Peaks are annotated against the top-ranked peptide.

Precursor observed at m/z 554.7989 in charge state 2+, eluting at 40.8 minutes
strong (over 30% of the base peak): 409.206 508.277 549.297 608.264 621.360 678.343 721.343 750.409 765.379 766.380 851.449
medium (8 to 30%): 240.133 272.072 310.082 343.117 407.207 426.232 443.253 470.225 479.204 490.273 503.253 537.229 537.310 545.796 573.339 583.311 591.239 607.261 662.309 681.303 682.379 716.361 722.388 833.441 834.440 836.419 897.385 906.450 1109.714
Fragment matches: 409.206: y3 +FDK, 508.277: y4 +V, 621.360: y5 +I, 750.409: y6 +E, 851.449: y7 +T, 426.232: y7 2+, 490.273: y8 2+ +K, 833.441: y7-H2O, 834.440: y7-NH3, 240.133: b2-H2O, 470.225: b4-H2O, 583.311: b5-H2O, 682.379: b6-H2O, 545.796: p-H2O 2+, 443.253: int(TEIV)
Best candidate: EKTEIVFDK, probability 99%
Theoretical neutral mass: 1107.5812 Da
Precursor error: +1.9 ppm
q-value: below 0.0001
Protein match: Serine palmitoyltransferase 1 (lcb1, O59682)
Protein positions: 494-502
Organism: Schizosaccharomyces pombe

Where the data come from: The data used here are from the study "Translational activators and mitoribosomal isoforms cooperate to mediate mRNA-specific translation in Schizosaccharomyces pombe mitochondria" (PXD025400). The origin of the sample is Schizosaccharomyces pombe 927. Sample details: material: mitochondria; extract: anti-cMyc immunoprecipitate. The sample was digested using trypsin. The instrument used was timsTOF Pro.